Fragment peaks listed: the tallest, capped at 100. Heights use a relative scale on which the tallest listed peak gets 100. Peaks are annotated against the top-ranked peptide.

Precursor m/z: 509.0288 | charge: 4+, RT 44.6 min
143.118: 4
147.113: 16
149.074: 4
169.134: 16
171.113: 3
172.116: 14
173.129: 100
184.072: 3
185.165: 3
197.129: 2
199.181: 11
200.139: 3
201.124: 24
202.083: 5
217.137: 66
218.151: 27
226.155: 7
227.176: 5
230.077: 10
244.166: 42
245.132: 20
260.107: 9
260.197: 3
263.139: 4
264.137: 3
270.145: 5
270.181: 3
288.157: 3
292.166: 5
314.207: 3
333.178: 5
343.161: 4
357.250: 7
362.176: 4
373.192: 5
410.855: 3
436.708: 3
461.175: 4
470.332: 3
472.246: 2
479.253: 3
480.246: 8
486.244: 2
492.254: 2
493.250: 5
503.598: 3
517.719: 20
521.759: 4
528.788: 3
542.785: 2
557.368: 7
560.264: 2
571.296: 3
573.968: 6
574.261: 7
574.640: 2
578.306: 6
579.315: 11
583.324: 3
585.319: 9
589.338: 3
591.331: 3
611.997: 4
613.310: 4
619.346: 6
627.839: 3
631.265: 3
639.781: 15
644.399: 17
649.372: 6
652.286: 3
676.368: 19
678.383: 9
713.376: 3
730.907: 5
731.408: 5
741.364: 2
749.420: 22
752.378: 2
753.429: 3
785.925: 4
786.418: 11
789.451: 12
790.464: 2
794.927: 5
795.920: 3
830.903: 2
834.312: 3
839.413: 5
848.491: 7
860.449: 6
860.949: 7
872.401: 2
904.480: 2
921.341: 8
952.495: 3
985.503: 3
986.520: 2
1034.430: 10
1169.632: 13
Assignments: 147.11 is y1, 218.15 is y2, 333.18 is y3, 480.25 is y4, 579.32 is y5, 678.38 is y6, 749.42 is y7, 848.49 is y8, 1169.63 is y11, 585.32 is y11++, 649.37 is y12++, 794.93 is y14++, 860.45 is y15++, 573.97 is y15+++, 201.12 is b2, 314.21 is b3, 200.14 is y2-H2O, 731.41 is y7-H2O, 785.93 is y14-H2O++, 786.42 is y14-NH3++, 173.13 is a2, 270.18 is VAV internal, 362.18 is VFD internal, 373.19 is IMQ internal, 492.25 is PSHVA internal, 591.33 is PSHVAV internal, 860.95 is y15++ isotope
Best match: SLIMQYKPSHVAVVFDAK
Posterior probability: 0.99
Lower-ranked matches: none
PTMs: none
Calculated mass: 2032.0816 Da
Matched intensity: 39%
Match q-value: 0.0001
Taxon: Photorhabdus laumondii
Probable co-eluting peptide: NDLGPFDLK (2+, m/z 509.76): 230.08 is b2, 260.20 is y2, 343.16 is b3, 619.35 is y5, 676.37 is y6, 789.45 is y7, 904.48 is y8

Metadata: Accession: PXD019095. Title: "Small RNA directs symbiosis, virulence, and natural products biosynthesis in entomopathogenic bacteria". The sample was prepared from Photorhabdus laumondii. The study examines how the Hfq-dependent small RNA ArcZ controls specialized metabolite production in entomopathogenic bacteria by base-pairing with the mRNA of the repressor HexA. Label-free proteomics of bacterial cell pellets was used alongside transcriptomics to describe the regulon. Digestion: trypsin. The experiment used Q Exactive as its mass spectrometer.